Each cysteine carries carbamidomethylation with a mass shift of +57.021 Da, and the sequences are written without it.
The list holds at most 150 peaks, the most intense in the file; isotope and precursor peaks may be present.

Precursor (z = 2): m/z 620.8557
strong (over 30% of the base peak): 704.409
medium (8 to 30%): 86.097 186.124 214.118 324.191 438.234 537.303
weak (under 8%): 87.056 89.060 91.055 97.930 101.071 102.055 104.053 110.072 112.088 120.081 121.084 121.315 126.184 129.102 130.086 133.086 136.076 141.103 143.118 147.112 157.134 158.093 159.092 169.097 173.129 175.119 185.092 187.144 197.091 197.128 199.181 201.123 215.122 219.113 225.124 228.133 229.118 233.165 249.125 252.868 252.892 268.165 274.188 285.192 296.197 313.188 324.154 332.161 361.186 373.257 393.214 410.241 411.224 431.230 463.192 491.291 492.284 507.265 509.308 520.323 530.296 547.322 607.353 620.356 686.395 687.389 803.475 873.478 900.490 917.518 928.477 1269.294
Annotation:
86.097 imm. L/I
87.056 imm. N
101.071 imm. Q
112.088 imm. R-NH3
120.081 imm. F
121.084 imm. F M+1
158.093 y1-NH3
175.119 y1
185.092 int(PS)
186.124 int(VN-CO)
197.128 a2
214.118 int(VN)
215.122 int(VN) M+1
225.124 b2
274.188 y2
296.197 a3
313.188 int(VNV)
324.191 b3
332.161 int(PSF)
373.257 y3
410.241 a4
431.230 int(VPSF)
438.234 b4
509.308 a5
520.323 y4
530.296 int(PSFVV)
537.303 b5
607.353 y5
686.395 y6-H2O
687.389 y6-NH3
704.409 y6
803.475 y7
900.490 y8-NH3
917.518 y8
Leading candidate: [Gln->pyro-Glu]-QLVNVPSFVVR (confident, 99%)
Calculated monoisotopic mass: 1239.6976 Da
Mass error: -0.6 ppm
Cleavages seen: 9 of 10
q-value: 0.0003
Observed mass: 1239.697 Da
Order not shown by the fragments: Q1-L2

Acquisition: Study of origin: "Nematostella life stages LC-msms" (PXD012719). Species sampled: Nematostella vectensis. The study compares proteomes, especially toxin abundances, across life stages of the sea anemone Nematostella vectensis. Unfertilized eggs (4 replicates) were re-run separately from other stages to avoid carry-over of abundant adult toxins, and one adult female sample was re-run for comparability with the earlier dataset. The peptides come from proteins digested with trypsin. Which instrument? Q Exactive. The peak lists were processed by MaxQuant, which moves fragments of known charge to their 1+ m/z.